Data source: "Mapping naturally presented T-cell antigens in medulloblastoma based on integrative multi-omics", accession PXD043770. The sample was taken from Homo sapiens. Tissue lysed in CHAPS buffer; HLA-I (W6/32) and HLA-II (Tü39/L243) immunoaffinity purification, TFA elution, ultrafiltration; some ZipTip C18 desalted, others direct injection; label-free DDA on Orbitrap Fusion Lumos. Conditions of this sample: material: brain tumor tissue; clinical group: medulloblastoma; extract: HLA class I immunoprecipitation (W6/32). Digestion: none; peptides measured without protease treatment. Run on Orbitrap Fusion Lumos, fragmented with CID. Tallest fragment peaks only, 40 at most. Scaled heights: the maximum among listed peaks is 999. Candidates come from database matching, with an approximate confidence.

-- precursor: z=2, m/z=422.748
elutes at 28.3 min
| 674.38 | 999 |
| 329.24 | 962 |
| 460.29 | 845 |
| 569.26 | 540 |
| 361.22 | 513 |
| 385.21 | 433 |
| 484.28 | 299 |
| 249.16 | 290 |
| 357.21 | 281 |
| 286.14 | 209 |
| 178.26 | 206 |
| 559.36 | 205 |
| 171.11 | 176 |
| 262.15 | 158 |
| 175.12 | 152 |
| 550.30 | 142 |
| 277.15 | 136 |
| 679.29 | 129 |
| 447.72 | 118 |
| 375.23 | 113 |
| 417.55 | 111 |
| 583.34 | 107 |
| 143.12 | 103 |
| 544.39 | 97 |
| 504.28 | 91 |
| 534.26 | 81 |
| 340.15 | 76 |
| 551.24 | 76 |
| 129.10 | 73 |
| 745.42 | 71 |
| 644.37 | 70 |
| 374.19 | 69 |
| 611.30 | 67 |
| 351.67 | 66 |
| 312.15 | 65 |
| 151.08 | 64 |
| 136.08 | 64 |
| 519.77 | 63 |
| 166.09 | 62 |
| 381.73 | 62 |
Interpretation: VADVVVSR
Assignment confidence: 0.99
Mods: none; Formula: C36H65N11O12; Calculated mass: 843.4814 Da; Explained intensity: 54%; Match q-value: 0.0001; Protein match: Fatty acid synthase (FASN, P49327); Residues: 1075-1082; Organism: Homo sapiens; Precursor neutral mass: 843.481 Da
Assignments: 143.12 a2, 171.11 b2, 175.12 y1, 262.15 y2, 286.14 b3, 357.21 a4, 361.22 y3, 385.21 b4, 460.29 y4, 484.28 b5, 559.36 y5, 583.34 b6, 674.38 y6, 745.42 y7